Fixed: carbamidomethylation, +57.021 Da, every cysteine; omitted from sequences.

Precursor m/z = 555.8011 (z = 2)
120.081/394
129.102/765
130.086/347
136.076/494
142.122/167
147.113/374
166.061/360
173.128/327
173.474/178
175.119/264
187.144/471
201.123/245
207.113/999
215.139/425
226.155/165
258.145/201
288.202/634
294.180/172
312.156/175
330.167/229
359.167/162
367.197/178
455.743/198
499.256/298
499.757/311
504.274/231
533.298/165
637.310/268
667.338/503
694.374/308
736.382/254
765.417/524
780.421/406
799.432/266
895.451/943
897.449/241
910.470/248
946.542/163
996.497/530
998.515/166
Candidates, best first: {"ITDLYTDLR as its M+1 isotope": "90%"}
Modifications: none
Monoisotopic mass: 1108.5764 Da
Bonds covered: 7 of 8
Peak labels:
120.081/394 (?)
129.102/765 (?)
130.086/347 (?)
136.076/494 (imm. Y)
142.122/167 (?)
147.113/374 (?)
166.061/360 (?)
173.128/327 (?)
173.474/178 (?)
175.119/264 (y1)
187.144/471 (a2)
201.123/245 (?)
207.113/999 (?)
215.139/425 (b2)
226.155/165 (?)
258.145/201 (?)
288.202/634 (y2)
294.180/172 (?)
312.156/175 (b3-H2O)
330.167/229 (b3)
359.167/162 (?)
367.197/178 (?)
455.743/198 (?)
499.256/298 (?)
499.757/311 (?)
504.274/231 (y4)
533.298/165 (?)
637.310/268 (?)
667.338/503 (y5)
694.374/308 (?)
736.382/254 (?)
765.417/524 (?)
780.421/406 (y6)
799.432/266 (?)
895.451/943 (y7)
897.449/241 (?)
910.470/248 (?)
946.542/163 (?)
996.497/530 (y8)
998.515/166 (?)

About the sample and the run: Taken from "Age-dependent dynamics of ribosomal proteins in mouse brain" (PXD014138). The sample was taken from Mus musculus. Sample conditions: strain: CD-1 IGS. Digestion enzyme: trypsin. Note that the instrument was Orbitrap Fusion.